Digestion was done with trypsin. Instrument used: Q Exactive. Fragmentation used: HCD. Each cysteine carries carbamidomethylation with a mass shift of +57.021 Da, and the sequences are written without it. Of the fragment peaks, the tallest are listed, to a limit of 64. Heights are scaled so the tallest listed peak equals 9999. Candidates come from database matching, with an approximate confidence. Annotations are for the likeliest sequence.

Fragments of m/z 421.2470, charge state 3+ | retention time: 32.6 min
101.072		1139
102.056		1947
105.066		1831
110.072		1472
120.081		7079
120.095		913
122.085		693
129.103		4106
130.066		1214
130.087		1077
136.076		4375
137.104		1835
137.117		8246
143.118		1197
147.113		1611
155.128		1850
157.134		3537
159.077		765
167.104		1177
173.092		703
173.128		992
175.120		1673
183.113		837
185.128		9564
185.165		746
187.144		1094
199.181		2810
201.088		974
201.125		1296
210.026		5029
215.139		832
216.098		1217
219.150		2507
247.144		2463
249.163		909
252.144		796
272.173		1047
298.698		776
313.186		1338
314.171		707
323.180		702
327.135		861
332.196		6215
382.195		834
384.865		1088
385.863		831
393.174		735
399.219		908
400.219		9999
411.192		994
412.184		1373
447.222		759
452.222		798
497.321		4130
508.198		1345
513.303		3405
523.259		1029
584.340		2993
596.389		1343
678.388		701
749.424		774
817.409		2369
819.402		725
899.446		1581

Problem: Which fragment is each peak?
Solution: 185.128: y1, 313.186: y2, 400.219: y3, 513.303: y4, 584.340: y5, 899.446: y8, 678.388: b6, 749.424: b7, 199.181: a2, 314.171: int EAL, 323.180: int K(+8)DA, 452.222: int K(+8)DAE, 101.072: imm(Q), 102.056: imm(E)

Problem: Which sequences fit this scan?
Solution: LLK(+8)DAEALSQR(+10)
Probability correct: 0.99

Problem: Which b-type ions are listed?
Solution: b6 and b7.